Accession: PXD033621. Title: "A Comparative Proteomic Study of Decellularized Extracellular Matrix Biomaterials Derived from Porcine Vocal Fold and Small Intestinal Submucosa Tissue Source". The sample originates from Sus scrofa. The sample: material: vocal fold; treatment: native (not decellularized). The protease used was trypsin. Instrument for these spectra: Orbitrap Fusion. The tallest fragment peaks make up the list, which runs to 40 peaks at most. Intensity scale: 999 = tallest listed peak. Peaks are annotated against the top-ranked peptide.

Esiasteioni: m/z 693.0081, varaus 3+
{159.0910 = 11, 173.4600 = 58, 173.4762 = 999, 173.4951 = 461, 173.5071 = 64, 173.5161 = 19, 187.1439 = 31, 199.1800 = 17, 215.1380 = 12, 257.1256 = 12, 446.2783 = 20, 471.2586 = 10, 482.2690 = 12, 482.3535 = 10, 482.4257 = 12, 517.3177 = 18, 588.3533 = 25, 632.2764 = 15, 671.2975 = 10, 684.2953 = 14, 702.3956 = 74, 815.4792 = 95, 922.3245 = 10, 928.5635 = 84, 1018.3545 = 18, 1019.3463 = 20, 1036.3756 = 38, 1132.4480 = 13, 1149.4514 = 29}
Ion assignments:
- 159.0910: W immonium
- 187.1439: a2
- 215.1380: b2
- 257.1256: NAA internal
- 446.2783: y3
- 471.2586: b4
- 517.3177: y4
- 588.3533: y5
- 632.2764: b5
- 702.3956: y6
- 815.4792: y7
- 922.3245: b7
- 928.5635: y8
- 1018.3545: b8-H2O
- 1019.3463: b8-NH3
- 1036.3756: b8
- 1149.4514: b9
Rank 1: TIQQC[+58.0055]C[+58.0055]ENILLNAAWLK
Posterior probability: 99%
Not ruled out: n/a
Modifications: carboxymethylation on C5 and carboxymethylation on C6; Elemental formula: C90H145N23O29S2; Explained intensity: 24%; Bond coverage: 11 of 16; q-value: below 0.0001; Residues the ladder does not order: T1-I2, C6-E7, W15-K17